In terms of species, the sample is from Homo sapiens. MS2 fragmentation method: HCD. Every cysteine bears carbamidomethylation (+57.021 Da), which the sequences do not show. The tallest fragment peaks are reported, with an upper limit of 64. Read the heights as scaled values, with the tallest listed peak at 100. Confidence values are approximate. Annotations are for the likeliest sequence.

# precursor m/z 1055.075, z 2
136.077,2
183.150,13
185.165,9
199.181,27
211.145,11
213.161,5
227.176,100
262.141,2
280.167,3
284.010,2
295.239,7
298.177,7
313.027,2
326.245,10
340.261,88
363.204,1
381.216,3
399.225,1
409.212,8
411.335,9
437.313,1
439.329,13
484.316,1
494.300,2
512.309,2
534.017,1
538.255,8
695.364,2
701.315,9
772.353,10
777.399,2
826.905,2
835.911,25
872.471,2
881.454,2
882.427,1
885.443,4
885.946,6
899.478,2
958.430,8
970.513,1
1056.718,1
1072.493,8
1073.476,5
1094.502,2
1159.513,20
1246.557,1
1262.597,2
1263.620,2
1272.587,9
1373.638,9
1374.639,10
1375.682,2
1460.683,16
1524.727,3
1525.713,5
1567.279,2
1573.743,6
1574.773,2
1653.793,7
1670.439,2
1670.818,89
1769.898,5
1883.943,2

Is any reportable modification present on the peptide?
No, nothing to report.

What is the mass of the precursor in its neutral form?
In daltons, 2108.135, from (m/z − 1.00728) × 2.

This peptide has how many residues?
Its length is 18 residues.

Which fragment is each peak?
b2 (227.176); y14 (1670.818); b3 (340.261); a2 (199.181); y14++ (835.911); y9 (1159.513); y12 (1460.683); b4 (439.329); int(PL-CO) (183.150); int(PL) (211.145); int(IIV) (326.245); y6 (772.353); y11 iso1 (1374.639); y5 (701.315); int(IV-CO) (185.165); y11 (1373.638); a4 (411.335); y10 (1272.587); y8 (1072.493); y3 (409.212); y7 (958.430); y4 (538.255); y14-NH3 (1653.793); int(PLS) (298.177); y15++ iso1 (885.946); y13 (1573.743); y15 (1769.898); int(IV) (213.161); y15++ (885.443); int(PLS-H2O) (280.167); y14-H2O++ (826.905); y2 (262.141); int(PLSTL) (512.309); imm Y (136.077); int(PLST) (399.225)

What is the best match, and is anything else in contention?
LIIVPLSTLSNWAYEFDK
Probability: 99%
Next best: none found